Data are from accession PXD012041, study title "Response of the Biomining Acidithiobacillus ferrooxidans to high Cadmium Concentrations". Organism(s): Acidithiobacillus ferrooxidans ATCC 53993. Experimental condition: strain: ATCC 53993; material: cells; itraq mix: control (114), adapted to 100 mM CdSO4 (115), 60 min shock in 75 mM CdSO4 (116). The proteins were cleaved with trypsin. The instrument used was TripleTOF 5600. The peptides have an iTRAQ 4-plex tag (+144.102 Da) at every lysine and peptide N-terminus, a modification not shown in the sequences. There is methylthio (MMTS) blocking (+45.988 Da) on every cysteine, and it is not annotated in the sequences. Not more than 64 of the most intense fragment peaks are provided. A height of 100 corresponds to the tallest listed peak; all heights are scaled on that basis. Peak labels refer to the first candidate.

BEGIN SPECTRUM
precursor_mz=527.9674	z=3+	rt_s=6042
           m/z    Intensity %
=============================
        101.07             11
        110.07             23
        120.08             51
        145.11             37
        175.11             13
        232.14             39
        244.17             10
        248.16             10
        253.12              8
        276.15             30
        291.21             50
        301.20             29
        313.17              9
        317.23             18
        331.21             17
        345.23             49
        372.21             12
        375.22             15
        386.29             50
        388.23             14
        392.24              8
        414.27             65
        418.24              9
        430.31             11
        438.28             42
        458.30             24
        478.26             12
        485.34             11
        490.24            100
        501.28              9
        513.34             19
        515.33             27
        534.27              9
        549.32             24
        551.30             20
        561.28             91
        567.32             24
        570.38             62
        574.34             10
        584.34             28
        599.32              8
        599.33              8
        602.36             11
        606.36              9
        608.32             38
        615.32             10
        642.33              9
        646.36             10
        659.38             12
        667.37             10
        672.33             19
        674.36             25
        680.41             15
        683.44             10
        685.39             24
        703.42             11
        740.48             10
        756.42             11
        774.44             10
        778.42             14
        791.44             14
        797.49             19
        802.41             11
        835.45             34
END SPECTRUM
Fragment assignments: 291.21: y1; 438.28: y2; 567.32: y3; 680.41: y4; 232.14: b1; 345.23: b2; 458.30: b3; 515.33: b4; 602.36: b5; 703.42: b6; 774.44: b7; 549.32: y3-H2O; 791.44: y5-NH3; 667.37: y11-NH3++; 584.34: b5-H2O; 685.39: b6-H2O; 317.23: a2; 430.31: a3; 120.08: imm(F); 145.11: intact tag
Putative peptide: SIIGSTAQLEFK [secure]
Modifications: only the fixed ones | Mass error: -13.5 ppm | Matched intensity: 36% | Protein's organism: Acidithiobacillus ferrooxidans | Neutral mass: 1580.880 Da | Stretches of unproven order: none